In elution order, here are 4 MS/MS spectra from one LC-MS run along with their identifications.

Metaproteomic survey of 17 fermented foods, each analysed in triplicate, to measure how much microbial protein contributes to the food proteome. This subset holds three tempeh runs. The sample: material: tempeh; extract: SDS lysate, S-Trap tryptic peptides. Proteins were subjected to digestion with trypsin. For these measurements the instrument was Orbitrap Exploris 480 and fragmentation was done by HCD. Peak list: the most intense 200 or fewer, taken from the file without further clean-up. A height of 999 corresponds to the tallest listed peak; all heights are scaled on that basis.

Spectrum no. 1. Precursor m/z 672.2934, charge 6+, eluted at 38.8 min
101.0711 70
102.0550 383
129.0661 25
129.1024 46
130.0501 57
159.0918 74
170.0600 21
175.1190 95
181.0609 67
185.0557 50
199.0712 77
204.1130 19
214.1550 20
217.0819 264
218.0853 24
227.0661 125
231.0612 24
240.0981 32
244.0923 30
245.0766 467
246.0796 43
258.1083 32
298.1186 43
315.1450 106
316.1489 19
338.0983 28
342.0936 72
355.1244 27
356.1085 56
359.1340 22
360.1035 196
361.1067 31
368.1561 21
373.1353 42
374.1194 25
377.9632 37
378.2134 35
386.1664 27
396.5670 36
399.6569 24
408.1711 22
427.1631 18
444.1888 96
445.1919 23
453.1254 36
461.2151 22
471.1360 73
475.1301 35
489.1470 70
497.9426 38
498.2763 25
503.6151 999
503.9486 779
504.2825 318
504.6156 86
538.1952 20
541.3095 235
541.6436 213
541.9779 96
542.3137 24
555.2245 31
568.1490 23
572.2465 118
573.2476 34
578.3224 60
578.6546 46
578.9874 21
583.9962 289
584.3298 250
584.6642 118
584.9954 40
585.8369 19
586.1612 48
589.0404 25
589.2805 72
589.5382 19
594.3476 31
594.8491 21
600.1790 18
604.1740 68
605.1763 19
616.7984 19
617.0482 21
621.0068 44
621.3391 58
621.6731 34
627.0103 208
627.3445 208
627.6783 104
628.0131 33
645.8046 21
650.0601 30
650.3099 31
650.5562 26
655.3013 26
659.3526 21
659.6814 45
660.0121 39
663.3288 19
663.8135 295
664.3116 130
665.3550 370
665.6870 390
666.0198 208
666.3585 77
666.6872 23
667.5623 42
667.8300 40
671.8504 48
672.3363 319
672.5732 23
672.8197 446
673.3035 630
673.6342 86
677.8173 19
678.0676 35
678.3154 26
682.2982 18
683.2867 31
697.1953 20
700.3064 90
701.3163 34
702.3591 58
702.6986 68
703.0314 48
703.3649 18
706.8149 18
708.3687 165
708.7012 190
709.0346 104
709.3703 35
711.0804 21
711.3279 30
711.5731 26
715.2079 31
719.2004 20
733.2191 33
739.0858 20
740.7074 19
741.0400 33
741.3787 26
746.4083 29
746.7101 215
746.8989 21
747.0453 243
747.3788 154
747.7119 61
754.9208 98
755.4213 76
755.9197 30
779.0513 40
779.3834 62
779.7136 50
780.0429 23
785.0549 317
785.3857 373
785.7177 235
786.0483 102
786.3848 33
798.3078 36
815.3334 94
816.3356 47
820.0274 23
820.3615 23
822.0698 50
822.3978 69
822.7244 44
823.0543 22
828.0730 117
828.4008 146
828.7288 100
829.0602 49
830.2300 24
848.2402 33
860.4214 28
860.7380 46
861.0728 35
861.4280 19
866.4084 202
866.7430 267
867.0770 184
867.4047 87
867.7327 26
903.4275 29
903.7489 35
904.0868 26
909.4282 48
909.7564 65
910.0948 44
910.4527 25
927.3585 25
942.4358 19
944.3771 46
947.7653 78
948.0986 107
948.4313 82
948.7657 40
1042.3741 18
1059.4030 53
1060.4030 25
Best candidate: WQEQQDEDEDEDEDDEDEQIPSHPPRRPSHGKR (prob. 0.99)
Mass error: +2.2 ppm
Precursor neutral mass: 4027.717 Da
Fragment assignments:
mz,ion
503.6151,y13 3+
503.9486,y13 3+ 13C
245.0766,internal-DE
665.6870,y17 3+ 13C
102.0550,imm. E
785.3857,y20 3+ 13C
665.3550,y17 3+
504.2825,y13 3+ 13C2
785.0549,y20 3+
583.9962,y15 3+
866.7430,y22 3+ 13C
217.0819,internal-DE-CO
584.3298,y15 3+ 13C
747.0453,y19 3+ 13C
541.3095,y14 3+
785.7177,y20 3+ 13C2
746.7101,y19 3+
541.6436,y14 3+ 13C
666.0198,y17 3+ 13C2
627.3445,y16 3+ 13C
627.0103,y16 3+
866.4084,y22 3+
360.1035,internal-DED
708.7012,y18 3+ 13C
867.0770,y22 3+ 13C2
708.3687,y18 3+
747.3788,y19 3+ 13C2
828.4008,y21 3+ 13C
227.0661,internal-DE-H2O
572.2465,b4
584.6642,y15 3+ 13C2
828.0730,y21 3+
948.0986,y24 3+ 13C
315.1450,b2
709.0346,y18 3+ 13C2
627.6783,y16 3+ 13C2
786.0483,y20 3+ 13C3
828.7288,y21 3+ 13C2
754.9208,y13 2+
541.9779,y14 3+ 13C2
444.1888,b3
175.1190,y1
815.3334,b6
700.3064,b5
867.4047,y22 3+ 13C3
504.6156,y13 3+ 13C3
948.4313,y24 3+ 13C2
947.7653,y24 3+
666.3585,y17 3+ 13C3
755.4213,y13 2+ 13C
159.0918,imm. W
342.0936,internal-DED-H2O
101.0711,imm. Q
489.1470,internal-DEDE
909.7564,y23 3+ 13C
747.7119,y19 3+ 13C3
356.1085,internal-EDE-H2O
1059.4030,b8
829.0602,y21 3+ 13C3
909.4282,y23 3+
816.3356,b6 13C
944.3771,b7
910.0948,y23 3+ 13C2
246.0796,internal-DE 13C
298.1186,b2-NH3
373.1353,internal-QDE
948.7657,y24 3+ 13C3
584.9954,y15 3+ 13C3
396.5670,y10 3+
798.3078,b6-NH3
709.3703,y18 3+ 13C3
475.1301,internal-DEDD
701.3163,b5 13C
573.2476,b4 13C
628.0131,y16 3+ 13C3
258.1083,internal-QE
240.0981,internal-QE-H2O
555.2245,b4-NH3
594.3476,y10 2+
361.1067,internal-DED 13C
755.9197,y13 2+ 13C2
244.0923,internal-QD
746.4083,y13-NH3 2+
355.1244,internal-QDE-H2O
386.1664,internal-QEQ
1060.4030,b8 13C
374.1194,internal-EDE
542.3137,y14 3+ 13C3
231.0612,internal-DD
218.0853,internal-DE-CO 13C
445.1919,b3 13C
594.8491,y10 2+ 13C
368.1561,internal-QEQ-H2O
585.8369,y10-NH3 2+
316.1489,b2 13C
427.1631,b3-NH3
1042.3741,b8-NH3
682.2982,b5-H2O

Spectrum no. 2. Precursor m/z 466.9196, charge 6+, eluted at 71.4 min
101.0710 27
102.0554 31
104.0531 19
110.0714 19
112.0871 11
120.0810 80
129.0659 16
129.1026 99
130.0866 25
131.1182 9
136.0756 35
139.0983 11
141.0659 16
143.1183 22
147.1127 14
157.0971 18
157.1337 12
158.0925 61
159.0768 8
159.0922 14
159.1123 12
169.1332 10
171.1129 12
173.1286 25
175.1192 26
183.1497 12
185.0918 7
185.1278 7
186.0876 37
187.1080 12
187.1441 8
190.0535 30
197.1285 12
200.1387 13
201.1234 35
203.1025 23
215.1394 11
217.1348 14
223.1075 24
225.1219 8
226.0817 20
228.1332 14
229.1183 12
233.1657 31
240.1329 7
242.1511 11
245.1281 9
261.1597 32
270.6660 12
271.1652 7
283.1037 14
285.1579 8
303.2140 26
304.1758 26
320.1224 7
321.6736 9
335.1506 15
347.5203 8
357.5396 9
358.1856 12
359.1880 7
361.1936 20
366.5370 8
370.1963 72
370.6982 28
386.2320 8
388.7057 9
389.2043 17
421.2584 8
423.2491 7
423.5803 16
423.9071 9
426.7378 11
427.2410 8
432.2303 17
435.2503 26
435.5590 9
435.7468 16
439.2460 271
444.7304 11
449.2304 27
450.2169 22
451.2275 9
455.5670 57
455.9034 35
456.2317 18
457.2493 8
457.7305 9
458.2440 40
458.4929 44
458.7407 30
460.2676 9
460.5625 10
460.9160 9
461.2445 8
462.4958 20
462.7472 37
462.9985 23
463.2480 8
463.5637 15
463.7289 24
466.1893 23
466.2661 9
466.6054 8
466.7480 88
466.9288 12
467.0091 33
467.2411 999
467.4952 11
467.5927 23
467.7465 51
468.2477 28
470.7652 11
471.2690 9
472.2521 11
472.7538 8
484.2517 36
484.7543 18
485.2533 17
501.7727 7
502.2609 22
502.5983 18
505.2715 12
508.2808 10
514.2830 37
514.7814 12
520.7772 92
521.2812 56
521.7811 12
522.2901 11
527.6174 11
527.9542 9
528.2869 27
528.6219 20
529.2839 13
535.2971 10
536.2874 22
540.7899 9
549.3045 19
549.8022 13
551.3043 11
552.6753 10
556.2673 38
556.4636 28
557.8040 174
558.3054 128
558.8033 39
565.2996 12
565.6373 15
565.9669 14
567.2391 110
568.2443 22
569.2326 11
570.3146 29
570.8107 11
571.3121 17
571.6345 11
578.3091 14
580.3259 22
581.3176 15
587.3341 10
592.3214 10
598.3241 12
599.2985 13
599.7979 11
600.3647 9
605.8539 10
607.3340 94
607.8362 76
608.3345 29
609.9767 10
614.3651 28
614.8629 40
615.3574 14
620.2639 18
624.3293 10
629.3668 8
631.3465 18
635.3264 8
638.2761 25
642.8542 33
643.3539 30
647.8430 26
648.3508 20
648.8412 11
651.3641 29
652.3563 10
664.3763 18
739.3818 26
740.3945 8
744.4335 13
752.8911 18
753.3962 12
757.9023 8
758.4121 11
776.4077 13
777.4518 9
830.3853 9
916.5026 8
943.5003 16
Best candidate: TTTGNRVFGALKGALDGGLDIPHSDKR (prob. 0.90)
Mass error: +2.2 ppm
Precursor neutral mass: 2795.474 Da
Fragment assignments:
mz,ion
120.0810,imm. F
370.1963,y6 2+
158.0925,y1-NH3
484.2517,y8 2+
370.6982,y6 2+ 13C
739.3818,y6
175.1192,y1
303.2140,y2
203.1025,b2
361.1936,y6-H2O 2+
110.0714,imm. H
484.7543,y8 2+ 13C
485.2533,y8 2+ 13C2
505.2715,y4
426.7378,y7 2+
112.0871,imm. R-NH3
652.3563,b13 2+
321.6736,y5 2+
540.7899,y9 2+
427.2410,y7 2+ 13C
185.0918,b2-H2O

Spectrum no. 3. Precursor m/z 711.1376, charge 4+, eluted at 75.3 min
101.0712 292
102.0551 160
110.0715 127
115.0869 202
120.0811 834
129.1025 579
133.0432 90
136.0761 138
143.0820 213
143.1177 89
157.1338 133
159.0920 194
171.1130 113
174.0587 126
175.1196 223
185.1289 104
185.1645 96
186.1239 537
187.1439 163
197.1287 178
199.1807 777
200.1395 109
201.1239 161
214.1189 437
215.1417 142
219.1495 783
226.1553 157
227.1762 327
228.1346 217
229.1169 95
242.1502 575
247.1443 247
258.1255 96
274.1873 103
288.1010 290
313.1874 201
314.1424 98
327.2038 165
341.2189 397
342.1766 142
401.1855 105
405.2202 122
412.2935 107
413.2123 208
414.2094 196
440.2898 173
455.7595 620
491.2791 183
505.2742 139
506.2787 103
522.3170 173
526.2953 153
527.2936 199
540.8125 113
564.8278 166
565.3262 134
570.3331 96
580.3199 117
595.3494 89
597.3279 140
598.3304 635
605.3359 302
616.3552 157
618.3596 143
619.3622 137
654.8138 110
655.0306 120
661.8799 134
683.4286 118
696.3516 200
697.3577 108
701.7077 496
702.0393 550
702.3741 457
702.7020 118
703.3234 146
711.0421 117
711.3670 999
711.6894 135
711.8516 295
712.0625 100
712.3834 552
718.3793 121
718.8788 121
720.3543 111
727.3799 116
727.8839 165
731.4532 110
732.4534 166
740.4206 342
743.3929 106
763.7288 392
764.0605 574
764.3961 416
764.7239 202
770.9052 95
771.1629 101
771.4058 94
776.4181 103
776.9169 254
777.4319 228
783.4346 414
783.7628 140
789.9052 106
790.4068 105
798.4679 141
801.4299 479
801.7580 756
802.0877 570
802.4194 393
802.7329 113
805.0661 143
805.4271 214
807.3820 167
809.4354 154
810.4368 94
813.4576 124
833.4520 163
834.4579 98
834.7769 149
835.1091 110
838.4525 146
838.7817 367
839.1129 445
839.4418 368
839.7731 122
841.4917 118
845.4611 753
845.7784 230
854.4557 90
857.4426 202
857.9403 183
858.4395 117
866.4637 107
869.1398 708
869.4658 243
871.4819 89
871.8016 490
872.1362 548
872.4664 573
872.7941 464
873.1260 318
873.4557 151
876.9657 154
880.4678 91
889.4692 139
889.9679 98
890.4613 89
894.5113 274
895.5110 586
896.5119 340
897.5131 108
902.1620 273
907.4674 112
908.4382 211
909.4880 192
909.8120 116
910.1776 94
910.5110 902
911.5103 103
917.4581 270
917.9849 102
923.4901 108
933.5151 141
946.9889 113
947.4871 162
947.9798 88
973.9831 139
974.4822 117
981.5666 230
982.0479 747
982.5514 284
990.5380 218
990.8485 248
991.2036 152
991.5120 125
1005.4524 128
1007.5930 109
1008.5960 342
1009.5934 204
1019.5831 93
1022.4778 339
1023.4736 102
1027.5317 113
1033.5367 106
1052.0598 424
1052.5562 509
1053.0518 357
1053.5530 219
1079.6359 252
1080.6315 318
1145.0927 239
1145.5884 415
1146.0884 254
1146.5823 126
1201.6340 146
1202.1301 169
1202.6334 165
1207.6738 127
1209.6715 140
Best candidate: IINVIGEPIDAKGEINTEHYLPIHR (prob. 0.90)
Mass error: +1.0 ppm
Precursor neutral mass: 2840.521 Da
Fragment assignments:
mz,ion
199.1807,a2
801.7580,y21 3+ 13C
764.0605,y20 3+ 13C
802.0877,y21 3+ 13C2
702.0393,y18 3+ 13C
1052.5562,y18 2+ 13C
701.7077,y18 3+
801.4299,y21 3+
702.3741,y18 3+ 13C2
1052.0598,y18 2+
764.3961,y20 3+ 13C2
1145.5884,y20 2+ 13C
341.2189,b3
802.4194,y21 3+ 13C3
763.7288,y20 3+
1053.0518,y18 2+ 13C2
227.1762,b2
1146.0884,y20 2+ 13C2
1145.0927,y20 2+
175.1196,y1
1053.5530,y18 2+ 13C3
764.7239,y20 3+ 13C3
440.2898,b4
522.3170,y4
1202.1301,y21 2+ 13C
1202.6334,y21 2+ 13C2
947.4871,y16 2+ 13C
102.0551,imm. E
1201.6340,y21 2+
798.4679,y6
889.4692,y15 2+
136.0761,imm. Y
110.0715,imm. H
1146.5823,y20 2+ 13C3
702.7020,y18 3+ 13C3
946.9889,y16 2+
412.2935,a4
789.9052,y13 2+
790.4068,y13 2+ 13C
889.9679,y15 2+ 13C
880.4678,y15-H2O 2+
Probably mixed in: VNQAIYLLTTGAR/2 at m/z 710.41, with b2 214.1189, b3 342.1766, y5 505.2742, y6 618.3596, y8 894.5113, y9 1007.5930

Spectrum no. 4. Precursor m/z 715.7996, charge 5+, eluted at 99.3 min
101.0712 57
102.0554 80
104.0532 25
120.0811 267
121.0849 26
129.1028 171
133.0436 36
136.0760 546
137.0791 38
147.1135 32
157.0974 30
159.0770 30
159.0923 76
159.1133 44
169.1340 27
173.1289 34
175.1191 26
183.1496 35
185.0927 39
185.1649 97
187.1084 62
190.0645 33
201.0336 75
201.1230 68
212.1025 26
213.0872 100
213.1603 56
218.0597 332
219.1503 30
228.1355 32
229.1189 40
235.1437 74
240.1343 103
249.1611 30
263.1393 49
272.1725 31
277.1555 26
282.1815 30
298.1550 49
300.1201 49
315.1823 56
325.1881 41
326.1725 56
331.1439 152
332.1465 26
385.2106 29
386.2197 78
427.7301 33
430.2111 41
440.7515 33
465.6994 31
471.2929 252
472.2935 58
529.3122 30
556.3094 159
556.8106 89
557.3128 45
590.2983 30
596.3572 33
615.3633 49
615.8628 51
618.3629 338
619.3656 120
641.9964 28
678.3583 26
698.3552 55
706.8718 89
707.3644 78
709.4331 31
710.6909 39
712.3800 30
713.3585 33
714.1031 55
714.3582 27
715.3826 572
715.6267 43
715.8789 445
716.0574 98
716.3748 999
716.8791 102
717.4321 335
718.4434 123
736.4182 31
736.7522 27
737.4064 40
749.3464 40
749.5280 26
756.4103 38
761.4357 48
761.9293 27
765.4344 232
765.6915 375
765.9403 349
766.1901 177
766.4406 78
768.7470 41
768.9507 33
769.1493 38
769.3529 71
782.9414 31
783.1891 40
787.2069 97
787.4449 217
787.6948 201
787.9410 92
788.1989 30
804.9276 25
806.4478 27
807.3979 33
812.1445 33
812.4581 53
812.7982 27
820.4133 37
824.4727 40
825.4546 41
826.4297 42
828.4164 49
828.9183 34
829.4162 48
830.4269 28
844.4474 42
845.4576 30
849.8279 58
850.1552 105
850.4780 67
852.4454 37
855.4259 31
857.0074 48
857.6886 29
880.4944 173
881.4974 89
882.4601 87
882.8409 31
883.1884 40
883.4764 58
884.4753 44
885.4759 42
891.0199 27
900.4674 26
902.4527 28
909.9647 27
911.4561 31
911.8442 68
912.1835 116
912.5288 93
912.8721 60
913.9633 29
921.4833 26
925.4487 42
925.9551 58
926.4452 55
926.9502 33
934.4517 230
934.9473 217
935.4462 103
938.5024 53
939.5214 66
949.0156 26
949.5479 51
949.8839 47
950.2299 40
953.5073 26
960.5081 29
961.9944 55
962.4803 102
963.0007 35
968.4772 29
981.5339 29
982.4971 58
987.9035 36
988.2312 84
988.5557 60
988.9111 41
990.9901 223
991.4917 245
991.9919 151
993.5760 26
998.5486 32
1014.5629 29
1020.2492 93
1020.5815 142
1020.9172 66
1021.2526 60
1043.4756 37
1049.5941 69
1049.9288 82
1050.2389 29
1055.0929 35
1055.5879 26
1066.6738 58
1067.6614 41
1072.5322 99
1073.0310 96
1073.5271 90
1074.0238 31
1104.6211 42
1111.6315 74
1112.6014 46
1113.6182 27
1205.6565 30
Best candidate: GC[Carbamidomethyl]IVSPDLSVLNLVIVKKGENDLPGLTDVEKPR (prob. 0.90)
Mass error: +4.9 ppm
Precursor neutral mass: 3573.962 Da
Fragment assignments:
mz,ion
218.0597,b2
556.3094,y10 2+
331.1439,b3
1020.5815,y28 3+ 13C
912.1835,y25 3+ 13C
850.1552,y23 3+ 13C
1020.2492,y28 3+
556.8106,y10 2+ 13C
988.2312,y27 3+ 13C
102.0554,imm. E
1111.6315,y10
911.8442,y25 3+
939.5214,y8-H2O
1020.9172,y28 3+ 13C2
1021.2526,y28 3+ 13C3
849.8279,y23 3+
949.5479,y26 3+
949.8839,y26 3+ 13C
557.3128,y10 2+ 13C2
844.4474,y7
826.4297,y7-H2O
430.2111,b4
820.4133,y15 2+
133.0436,imm. C(cam)
987.9035,y27 3+
190.0645,a2
736.4182,y20 3+
882.8409,y24 3+
272.1725,y2
712.3800,precursor-NH3 5+
529.3122,y4
845.4576,y7 13C
1014.5629,y9
736.7522,y20 3+ 13C
332.1465,b3 13C
175.1191,y1
Probably mixed in: WKAPLIDNPDFKDDPDLYVFPNLK/4 at m/z 715.87, with y1 147.1135, b2 315.1823, b3 386.2197, y4 471.2929, b5 596.3572, y5 618.3629, y6 717.4321, b7 824.4727, y7 880.4944, y8 993.5760, y10 1205.6565